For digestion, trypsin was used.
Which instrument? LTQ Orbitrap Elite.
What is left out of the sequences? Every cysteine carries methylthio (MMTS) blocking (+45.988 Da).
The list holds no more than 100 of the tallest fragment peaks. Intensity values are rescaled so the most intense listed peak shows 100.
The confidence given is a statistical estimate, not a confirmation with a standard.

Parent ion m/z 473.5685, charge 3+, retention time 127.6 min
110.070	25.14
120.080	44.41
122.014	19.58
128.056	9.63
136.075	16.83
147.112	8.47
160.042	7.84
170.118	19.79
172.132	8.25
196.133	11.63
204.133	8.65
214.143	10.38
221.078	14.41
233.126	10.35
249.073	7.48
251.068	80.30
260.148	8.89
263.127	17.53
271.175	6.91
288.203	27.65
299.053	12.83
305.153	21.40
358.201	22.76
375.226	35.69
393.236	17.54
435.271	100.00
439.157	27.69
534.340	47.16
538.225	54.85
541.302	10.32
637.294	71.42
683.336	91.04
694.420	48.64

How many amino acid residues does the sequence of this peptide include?
12 residues long.

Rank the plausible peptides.
DGEHVVVCVFLR - high, 99%

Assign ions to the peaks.
imm H 110.070, imm F 120.080, internal VC-CO 221.078, internal VC 249.073, y2-NH3 271.175, y2 288.203, y3 435.271, b4 439.157, y4 534.340, b5 538.225, b6 637.294, y5 683.336

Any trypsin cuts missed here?
No, none.